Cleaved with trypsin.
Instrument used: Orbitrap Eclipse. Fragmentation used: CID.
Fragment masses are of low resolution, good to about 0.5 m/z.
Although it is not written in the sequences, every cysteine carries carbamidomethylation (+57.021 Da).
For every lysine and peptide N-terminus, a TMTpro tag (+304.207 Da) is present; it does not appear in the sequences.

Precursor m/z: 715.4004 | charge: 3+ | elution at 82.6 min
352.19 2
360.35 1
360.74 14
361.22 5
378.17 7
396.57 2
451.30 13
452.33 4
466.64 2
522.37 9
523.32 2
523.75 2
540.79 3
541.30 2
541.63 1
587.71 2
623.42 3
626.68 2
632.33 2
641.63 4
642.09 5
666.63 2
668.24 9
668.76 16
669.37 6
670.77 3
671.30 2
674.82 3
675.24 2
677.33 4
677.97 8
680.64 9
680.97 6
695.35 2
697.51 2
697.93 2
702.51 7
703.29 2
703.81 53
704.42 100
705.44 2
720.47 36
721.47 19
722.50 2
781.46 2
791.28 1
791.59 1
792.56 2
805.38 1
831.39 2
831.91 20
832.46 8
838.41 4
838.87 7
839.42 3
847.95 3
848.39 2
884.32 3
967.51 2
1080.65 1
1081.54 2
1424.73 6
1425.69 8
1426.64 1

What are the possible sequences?
AEYIWIDGTAPTAK
Probability correct: 0.99

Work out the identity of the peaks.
{"y4++": 360.74, "y1": 451.30, "y1 isotope": 452.33, "y2": 522.37, "y2 isotope": 523.32, "y3": 623.42, "b3 or b9-H2O++": 668.24, "b9++": 677.33, "y4-H2O": 702.51, "b10-H2O++": 703.81, "y4": 720.47, "y4 isotope": 721.47, "b4": 781.46, "b13-H2O++": 838.41, "b5": 967.51, "b6": 1080.65, "b10": 1424.73}

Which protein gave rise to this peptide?
Glutamine synthetase (KY5_2206, A0A291Q710), residues 5 to 18.

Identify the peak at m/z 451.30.
m/z 451.30 is y1: the last residue (K), charge 1+.

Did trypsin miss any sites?
Zero.